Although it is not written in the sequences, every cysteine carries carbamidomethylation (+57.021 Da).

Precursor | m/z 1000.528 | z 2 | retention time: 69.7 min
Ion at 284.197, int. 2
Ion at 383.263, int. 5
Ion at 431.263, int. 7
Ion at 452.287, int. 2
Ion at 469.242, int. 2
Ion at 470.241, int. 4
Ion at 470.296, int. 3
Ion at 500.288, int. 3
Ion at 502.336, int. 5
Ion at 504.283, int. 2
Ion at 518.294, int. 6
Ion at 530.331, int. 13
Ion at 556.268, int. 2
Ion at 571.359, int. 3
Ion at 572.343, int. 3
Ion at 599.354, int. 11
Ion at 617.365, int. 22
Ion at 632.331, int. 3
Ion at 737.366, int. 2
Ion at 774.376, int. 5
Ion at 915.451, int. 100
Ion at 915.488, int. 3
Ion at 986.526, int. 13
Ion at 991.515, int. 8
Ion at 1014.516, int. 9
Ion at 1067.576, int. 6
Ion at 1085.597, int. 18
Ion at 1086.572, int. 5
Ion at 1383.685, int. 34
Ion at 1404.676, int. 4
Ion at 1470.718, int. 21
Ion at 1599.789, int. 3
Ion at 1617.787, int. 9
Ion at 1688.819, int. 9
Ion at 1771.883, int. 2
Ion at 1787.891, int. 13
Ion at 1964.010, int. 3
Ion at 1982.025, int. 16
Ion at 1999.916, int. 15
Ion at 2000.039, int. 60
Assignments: y(8) at 915.451, precursor at 2000.039, y(13) at 1383.685, b(6) at 617.365, y(14) at 1470.718, b(11) at 1085.597, b(5) at 530.331, b(10) at 986.526, y(17) at 1787.891, b(6)-H2O at 599.354, y(16) at 1688.819, y(9) at 1014.516, y(15) at 1617.787, precursor-H2O++ at 991.515, int. LVAF at 431.263, b(11)-H2O at 1067.576, b(4) at 383.263, a(5) at 502.336, y(5) at 632.331, y(15)-H2O at 1599.789, b(9) at 915.488, int. PSNAV at 469.242, int. LVA at 284.197
Peptide: VLVAFSPSNAVPGEENTLR
Chance of being right: 0.98
Other candidates: none
Formula: C88H142N24O29; Calculated mass: 1999.0375 Da; Share of listed intensity explained: 82%

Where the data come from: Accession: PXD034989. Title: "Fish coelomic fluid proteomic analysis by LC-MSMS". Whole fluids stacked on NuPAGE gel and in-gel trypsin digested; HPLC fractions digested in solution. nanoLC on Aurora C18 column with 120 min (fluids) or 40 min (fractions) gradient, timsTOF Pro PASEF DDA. Proteolysis was carried out with trypsin. MS/MS acquired on timsTOF Pro.